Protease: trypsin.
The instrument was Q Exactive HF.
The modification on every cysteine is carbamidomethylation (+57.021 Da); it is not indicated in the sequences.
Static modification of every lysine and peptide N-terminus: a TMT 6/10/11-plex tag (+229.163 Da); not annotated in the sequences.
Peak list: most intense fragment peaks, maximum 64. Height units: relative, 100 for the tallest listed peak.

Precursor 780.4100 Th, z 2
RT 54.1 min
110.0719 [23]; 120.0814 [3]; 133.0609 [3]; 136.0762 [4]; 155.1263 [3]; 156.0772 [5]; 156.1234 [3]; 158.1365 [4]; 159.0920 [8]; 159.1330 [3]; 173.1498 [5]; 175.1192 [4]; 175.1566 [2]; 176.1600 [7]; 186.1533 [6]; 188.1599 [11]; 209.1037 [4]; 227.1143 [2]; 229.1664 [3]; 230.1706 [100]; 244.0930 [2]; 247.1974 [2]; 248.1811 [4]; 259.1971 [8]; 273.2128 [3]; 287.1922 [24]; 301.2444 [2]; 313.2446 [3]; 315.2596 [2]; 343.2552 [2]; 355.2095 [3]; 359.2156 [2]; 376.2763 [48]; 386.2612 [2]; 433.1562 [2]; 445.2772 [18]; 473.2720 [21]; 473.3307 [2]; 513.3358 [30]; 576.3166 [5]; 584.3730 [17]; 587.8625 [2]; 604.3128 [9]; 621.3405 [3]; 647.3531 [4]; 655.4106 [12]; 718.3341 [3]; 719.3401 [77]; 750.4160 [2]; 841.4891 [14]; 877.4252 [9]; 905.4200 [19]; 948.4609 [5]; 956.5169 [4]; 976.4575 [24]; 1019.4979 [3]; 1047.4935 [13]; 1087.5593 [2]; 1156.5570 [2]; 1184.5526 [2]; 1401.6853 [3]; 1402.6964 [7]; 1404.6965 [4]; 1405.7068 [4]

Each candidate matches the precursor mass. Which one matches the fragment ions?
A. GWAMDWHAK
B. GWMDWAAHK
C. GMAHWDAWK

Option: B; peptide: GWMDWAAHK. How many b and y ions match? 7 for A, 15 for B and 3 for C.

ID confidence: 0.90
Matched peaks:
mz,ion
376.2763,y1
513.3358,y2
584.3730,y3
655.4106,y4
841.4891,y5
956.5169,y6
1087.5593,y7
287.1922,b1
473.2720,b2
604.3128,b3
719.3401,b4
905.4200,b5
976.4575,b6
1047.4935,b7
1184.5526,b8
259.1971,a1
445.2772,a2
576.3166,a3
877.4252,a5
948.4609,a6
1019.4979,a7
1156.5570,a8
209.1037,internal AH
433.1562,internal WMD
110.0719,H immonium
159.0920,W immonium
230.1706,whole tag